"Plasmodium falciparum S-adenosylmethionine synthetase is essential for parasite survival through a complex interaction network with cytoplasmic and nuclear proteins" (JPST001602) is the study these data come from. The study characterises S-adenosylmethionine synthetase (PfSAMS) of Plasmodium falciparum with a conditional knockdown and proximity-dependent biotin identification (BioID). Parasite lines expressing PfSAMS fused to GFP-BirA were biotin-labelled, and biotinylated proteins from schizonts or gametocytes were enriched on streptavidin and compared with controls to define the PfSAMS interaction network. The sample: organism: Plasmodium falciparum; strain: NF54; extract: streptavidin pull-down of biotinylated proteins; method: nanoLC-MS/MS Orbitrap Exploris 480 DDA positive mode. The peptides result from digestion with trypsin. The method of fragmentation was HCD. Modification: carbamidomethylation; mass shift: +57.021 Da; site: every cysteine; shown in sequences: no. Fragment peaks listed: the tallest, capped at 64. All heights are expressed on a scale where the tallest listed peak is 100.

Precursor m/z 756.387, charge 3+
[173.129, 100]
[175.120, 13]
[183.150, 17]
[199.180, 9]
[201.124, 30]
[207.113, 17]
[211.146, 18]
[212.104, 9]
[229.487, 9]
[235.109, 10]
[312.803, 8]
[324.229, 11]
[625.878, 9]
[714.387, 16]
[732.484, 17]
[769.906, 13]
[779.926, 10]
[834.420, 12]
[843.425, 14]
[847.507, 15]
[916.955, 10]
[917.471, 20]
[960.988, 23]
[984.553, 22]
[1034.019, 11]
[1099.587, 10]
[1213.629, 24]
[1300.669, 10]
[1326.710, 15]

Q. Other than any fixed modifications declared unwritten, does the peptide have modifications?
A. No, none to report.

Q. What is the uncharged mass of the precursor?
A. Computed: 2266.139 Da. Method: (m/z − 1.00728) × 3.

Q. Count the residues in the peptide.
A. Residues: 19.

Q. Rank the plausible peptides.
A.
1) SLFSFEETLNDHDALLLFR (99%)

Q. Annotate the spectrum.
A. 175.12: y1, 732.48: y6, 847.51: y7, 984.55: y8, 1099.59: y9, 1213.63: y10, 1326.71: y11, 714.39: y12^2, 843.43: y14^2, 1034.02: y17^2, 201.12: b2, 916.96: b16^2, 769.91: y13-H2O^2, 834.42: y14-H2O^2, 173.13: a2, 207.11: internal-FS-CO, 235.11: internal-FS

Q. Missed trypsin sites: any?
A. None.

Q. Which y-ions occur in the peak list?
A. y1, y6, y7, y8, y9, y10, y11, y12, y14 and y17.

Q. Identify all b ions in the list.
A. b2 and b16.

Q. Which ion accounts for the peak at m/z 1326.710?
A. For m/z 1326.710, the assignment is y11: the last 11 residues (LNDHDALLLFR), charge 1+.